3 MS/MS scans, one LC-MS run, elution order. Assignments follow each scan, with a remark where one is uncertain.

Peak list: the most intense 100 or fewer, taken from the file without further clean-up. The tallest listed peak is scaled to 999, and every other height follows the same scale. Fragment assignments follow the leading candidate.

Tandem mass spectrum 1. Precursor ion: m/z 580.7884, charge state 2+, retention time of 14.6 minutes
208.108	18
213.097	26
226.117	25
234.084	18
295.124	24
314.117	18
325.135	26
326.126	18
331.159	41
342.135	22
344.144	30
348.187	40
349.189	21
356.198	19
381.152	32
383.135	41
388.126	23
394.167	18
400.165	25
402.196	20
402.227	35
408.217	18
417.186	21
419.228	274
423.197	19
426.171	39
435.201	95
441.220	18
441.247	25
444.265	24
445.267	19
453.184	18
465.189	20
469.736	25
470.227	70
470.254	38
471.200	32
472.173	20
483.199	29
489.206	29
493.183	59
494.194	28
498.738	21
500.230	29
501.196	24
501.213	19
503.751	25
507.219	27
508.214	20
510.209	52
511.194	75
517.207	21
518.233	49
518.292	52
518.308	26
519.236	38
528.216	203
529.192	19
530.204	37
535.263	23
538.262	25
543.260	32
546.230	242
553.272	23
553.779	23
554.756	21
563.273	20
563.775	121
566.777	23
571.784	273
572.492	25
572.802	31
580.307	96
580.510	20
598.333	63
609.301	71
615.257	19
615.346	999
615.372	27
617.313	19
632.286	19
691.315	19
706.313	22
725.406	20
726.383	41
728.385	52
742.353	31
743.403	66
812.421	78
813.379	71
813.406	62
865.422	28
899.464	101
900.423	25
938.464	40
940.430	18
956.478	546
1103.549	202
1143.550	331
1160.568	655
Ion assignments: 226.117 = internal QP; 331.159 = y3-17; 348.187 = y3; 349.189 = y3 13C; 400.165 = b5-18; 402.196 = y4-17; 419.228 = y4; 441.220 = y9-18(2+); 469.736 = y10-18(2+); 470.227 = y10-17(2+); 518.233 = a6; 518.292 = y5; 528.216 = b6-18; 546.230 = b6; 571.784 = precursor-18(2+); 615.346 = y6; 726.383 = y7-17; 742.353 = b8; 743.403 = y7; 812.421 = y8; 813.379 = b9; 899.464 = y9; 900.423 = b10; 938.464 = y10-18; 956.478 = y10; 1103.549 = y11; 1160.568 = precursor
First choice: GFGSS(-h2o)QPVASNK, 0.60; or GFGS(-h2o)SQPVASNK, 0.30
The fragments leave the site open.

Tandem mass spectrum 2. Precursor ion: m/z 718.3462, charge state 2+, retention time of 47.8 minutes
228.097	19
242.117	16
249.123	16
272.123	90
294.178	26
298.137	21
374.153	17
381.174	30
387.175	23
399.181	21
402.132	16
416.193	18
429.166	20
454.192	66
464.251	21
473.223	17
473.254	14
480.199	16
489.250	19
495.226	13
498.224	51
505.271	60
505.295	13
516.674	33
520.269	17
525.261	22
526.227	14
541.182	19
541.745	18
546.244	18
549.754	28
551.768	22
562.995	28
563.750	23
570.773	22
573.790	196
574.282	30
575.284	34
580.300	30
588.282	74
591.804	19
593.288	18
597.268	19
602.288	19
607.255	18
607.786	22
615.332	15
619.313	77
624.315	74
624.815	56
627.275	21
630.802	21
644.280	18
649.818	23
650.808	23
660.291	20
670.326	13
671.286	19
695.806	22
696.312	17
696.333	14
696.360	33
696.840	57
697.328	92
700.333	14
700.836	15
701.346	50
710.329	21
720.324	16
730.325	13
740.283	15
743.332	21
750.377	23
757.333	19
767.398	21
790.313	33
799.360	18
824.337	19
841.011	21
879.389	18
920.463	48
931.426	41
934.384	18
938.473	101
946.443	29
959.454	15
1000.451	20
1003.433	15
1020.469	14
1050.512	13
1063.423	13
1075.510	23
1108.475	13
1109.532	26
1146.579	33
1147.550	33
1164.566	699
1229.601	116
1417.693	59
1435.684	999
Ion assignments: 272.123 = b3; 294.178 = y2; 298.137 = internal PEA; 381.174 = internal T(-h2o)PEA; 480.199 = b5-18; 498.224 = b5; 505.271 = y4; 525.261 = y9-18(2+); 573.790 = y10-18(2+); 574.282 = y10-17(2+); 602.288 = y5-17; 619.313 = y5; 624.315 = y11(2+); 624.815 = y11(2+) 13C; 799.360 = b8-18; 920.463 = y8-18; 931.426 = b9; 938.473 = y8; 1146.579 = y10-18; 1147.550 = y10-17; 1164.566 = y10; 1229.601 = y11-18; 1435.684 = precursor
First choice: TST(-h2o)PEATFNPNFK, 0.30; or none of these, 0.70

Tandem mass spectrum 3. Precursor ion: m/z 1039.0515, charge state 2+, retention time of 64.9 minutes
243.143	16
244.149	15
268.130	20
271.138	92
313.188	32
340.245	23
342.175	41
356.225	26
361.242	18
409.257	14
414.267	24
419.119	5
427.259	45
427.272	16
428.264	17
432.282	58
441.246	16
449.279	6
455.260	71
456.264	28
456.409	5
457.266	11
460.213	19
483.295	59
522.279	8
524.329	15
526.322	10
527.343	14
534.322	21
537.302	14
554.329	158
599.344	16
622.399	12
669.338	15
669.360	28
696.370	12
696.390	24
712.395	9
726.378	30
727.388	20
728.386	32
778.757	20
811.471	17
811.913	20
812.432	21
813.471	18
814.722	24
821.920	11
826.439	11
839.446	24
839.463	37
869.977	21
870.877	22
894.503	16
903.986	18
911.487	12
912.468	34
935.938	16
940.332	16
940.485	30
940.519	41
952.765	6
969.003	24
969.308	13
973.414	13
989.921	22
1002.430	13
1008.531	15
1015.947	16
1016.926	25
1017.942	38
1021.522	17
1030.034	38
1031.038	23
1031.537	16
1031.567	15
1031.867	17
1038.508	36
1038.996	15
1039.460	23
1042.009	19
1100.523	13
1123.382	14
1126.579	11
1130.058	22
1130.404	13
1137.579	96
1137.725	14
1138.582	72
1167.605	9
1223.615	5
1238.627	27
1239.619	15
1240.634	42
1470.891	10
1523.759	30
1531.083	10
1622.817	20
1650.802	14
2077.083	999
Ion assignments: 243.143 = a4; 271.138 = b4; 313.188 = internal GAAI; 342.175 = b5; 361.242 = y3; 414.267 = y4-18; 432.282 = y4; 455.260 = b6; 456.264 = b6 13C; 457.266 = b6 13C2; 554.329 = b7; 669.360 = b8; 696.370 = y13-17(2+); 696.390 = y6; 726.378 = b9; 811.471 = a10; 811.913 = y15(2+); 839.463 = b10; 903.986 = y17(2+); 911.487 = y8; 940.519 = b11; 1030.034 = precursor-18(2+); 1137.579 = y10; 1138.582 = y10 13C; 1238.627 = y11; 1523.759 = y14; 1622.817 = y15; 2077.083 = precursor
First choice: AAGAAIVN(deam)GLTPETNYTATLK, 0.99

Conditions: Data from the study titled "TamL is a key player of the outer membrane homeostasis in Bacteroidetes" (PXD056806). The biological material was derived from Flavobacterium johnsoniae. Sample details: medium: CYE medium. The protease here was trypsin. Instrument | timsTOF Pro.